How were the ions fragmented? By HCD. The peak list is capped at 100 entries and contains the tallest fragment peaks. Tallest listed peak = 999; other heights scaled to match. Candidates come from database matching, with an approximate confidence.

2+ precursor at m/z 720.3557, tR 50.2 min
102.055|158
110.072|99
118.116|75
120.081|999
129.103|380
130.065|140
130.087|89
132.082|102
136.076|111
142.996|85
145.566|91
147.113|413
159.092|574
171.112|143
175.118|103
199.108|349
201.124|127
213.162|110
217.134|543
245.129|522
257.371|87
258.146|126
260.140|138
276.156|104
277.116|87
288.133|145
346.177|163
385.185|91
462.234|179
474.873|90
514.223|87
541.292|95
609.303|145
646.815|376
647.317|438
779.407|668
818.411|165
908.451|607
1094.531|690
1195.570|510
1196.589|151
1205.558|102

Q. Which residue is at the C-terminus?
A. Lysine (K).

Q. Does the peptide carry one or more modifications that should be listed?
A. The answer is no.

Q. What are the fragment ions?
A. imm(E) at 102.06 | imm(F) at 120.08 | y1-H2O at 129.10 | y1-NH3 at 130.09 | y1 at 147.11 | imm(W) at 159.09 | internal-GL at 171.11 | internal-PT at 199.11 | a2 at 217.13 | b2 at 245.13 | y2-H2O at 258.15 | internal-TW-CO at 260.14 | y2 at 276.16 | internal-TW at 288.13 | b3 at 346.18 | internal-PTW at 385.19 | y3 at 462.23 | y4 at 609.30 | y10^2+ at 646.82 | y10^2+ 13C at 647.32 | y6 at 779.41 | y7 at 908.45 | y8 at 1094.53 | y9 at 1195.57

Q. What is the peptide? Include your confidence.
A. {"FPTWEGLFWEK": "very strong"}

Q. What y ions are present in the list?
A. y1, y2, y3, y4, y6, y7, y8, y9 and y10.